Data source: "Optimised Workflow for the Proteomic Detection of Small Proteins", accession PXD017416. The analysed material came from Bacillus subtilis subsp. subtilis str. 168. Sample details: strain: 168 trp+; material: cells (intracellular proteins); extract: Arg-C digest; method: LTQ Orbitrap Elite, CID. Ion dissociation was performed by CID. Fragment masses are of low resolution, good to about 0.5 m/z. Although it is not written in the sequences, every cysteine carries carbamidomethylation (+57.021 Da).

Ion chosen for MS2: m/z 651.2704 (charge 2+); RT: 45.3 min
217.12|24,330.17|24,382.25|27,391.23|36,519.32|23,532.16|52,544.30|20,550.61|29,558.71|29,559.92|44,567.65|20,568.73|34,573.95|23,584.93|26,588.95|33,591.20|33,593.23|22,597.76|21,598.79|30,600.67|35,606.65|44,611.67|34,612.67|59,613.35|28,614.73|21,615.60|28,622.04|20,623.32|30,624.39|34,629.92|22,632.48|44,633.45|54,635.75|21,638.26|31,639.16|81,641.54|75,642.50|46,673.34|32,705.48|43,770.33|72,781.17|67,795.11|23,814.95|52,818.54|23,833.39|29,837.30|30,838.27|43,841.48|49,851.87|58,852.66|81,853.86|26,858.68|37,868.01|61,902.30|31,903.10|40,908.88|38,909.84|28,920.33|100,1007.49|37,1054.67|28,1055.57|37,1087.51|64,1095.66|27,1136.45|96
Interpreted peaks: 330.17 b3, 382.25 y3, 532.16 b5, 544.30 y9^2, 584.93 y10-H2O^2, 770.33 y6, 841.48 y7, 920.33 b8, 1007.49 b9, 1087.51 y9, 1136.45 b10
Putative peptide: DVDMAKEMSEF, 99%
Chemical formula: C54H84N12O21S2
Explained intensity: 23%
Bonds covered: 7 of 10
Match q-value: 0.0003
Precursor neutral mass: 1300.526 Da
Specificity: one end was not made by the enzyme
Order not fixed by the main ion series: D1-V2, K6-M8